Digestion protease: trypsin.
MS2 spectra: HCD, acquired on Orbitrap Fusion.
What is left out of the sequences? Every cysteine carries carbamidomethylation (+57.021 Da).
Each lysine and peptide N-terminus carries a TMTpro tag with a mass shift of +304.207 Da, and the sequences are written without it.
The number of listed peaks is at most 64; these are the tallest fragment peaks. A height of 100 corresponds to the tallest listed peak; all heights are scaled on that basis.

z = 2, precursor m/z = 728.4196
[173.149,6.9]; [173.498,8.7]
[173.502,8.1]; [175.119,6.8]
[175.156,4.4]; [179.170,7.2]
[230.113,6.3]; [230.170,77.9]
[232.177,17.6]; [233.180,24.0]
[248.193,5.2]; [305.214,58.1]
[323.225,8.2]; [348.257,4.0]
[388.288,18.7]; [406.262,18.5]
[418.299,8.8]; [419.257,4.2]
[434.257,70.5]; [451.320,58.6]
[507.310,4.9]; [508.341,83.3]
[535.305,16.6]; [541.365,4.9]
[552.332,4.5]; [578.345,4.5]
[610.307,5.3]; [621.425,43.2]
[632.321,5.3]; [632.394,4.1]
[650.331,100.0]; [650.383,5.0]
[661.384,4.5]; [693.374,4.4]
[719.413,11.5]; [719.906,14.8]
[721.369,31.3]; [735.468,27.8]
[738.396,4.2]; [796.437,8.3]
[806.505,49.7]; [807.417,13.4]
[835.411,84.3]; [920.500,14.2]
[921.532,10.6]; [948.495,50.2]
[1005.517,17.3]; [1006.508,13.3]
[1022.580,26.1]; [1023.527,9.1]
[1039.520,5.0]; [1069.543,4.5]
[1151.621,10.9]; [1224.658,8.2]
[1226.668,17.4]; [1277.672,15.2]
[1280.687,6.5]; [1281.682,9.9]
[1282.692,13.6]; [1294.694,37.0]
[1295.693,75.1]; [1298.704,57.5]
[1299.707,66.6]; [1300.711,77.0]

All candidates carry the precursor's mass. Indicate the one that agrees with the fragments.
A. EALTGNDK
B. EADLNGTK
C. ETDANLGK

ETDANLGK (C). b and y ions that find a matching peak: 5 for A, 4 for B and 14 for C.

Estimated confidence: high, 99%
Interpreted peaks: y(1) at 451.320; y(2) at 508.341; y(3) at 621.425; y(4) at 735.468; y(5) at 806.505; y(6) at 921.532; y(7) at 1022.580; b(1) at 434.257; b(2) at 535.305; b(3) at 650.331; b(4) at 721.369; b(5) at 835.411; b(6) at 948.495; b(7) at 1005.517; b(3)-H2O at 632.321; a(1) at 406.262; a(2) at 507.310; a(4) at 693.374; a(5) at 807.417; a(6) at 920.500; p-H2O²⁺ at 719.413; p-NH3²⁺ at 719.906; intact tag at 305.214